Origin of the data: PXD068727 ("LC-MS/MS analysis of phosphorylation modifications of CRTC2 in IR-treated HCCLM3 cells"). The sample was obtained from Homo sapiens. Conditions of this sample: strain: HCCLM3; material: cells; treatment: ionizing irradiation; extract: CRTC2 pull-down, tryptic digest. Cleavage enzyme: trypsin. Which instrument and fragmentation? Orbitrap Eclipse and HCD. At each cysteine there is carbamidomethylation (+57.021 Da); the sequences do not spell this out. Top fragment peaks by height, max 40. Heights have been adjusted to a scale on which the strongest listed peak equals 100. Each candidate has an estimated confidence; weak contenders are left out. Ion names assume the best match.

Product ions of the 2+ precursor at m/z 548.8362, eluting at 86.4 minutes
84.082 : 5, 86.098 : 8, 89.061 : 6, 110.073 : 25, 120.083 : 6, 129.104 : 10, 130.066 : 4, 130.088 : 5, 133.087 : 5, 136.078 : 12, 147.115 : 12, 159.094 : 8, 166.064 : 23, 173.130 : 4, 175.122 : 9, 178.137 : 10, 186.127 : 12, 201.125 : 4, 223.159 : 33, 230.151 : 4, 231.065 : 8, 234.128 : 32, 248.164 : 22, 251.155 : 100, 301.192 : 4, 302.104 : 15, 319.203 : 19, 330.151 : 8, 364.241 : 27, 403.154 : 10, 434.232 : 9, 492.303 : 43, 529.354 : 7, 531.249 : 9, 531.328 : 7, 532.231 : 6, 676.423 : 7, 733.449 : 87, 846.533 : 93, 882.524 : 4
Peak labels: y(1) at 175.12; y(4) at 529.35; y(5) at 676.42; y(6) at 733.45; y(7) at 846.53; y(8)^2+ at 492.30; b(2) at 251.16; b(3) at 364.24; a(2) at 223.16; Imm-L/I at 86.10; Imm-H at 110.07; Imm-F at 120.08
Likeliest peptide: LHLGFIQIR [99%]
Modifications: none | Chemical formula: C52H85N15O11 | Precursor mass error: +2.3 ppm | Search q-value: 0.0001 | Observed mass: 1095.658 Da